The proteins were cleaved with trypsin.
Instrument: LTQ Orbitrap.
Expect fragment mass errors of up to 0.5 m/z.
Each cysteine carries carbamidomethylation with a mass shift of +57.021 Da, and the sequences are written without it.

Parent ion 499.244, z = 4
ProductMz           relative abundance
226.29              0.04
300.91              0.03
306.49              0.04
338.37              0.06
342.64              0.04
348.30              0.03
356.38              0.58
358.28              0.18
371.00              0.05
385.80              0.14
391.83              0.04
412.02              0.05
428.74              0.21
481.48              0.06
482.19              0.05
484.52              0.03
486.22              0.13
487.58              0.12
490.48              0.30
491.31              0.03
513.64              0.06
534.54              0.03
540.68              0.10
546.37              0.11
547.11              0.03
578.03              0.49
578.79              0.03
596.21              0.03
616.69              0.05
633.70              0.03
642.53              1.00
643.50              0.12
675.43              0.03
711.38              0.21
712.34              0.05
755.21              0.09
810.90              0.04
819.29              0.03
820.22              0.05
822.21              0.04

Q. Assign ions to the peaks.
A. 358.28 (y3), 486.22 (y4), 711.38 (y6), 356.38 (y6^2), 578.03 (b10^2), 385.80 (b10^3), 642.53 (b11^2), 428.74 (b11^3), 755.21 (b13^2), 546.37 (b14^3), 712.34 (y6 isotope)

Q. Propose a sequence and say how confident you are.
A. KRGEEAQEPEEPQQPNK
Confidence in the match: secure
Alternatives: n/a

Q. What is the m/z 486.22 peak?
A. At m/z 486.22: y4, corresponding to the last 4 residues (QPNK), charge 1+.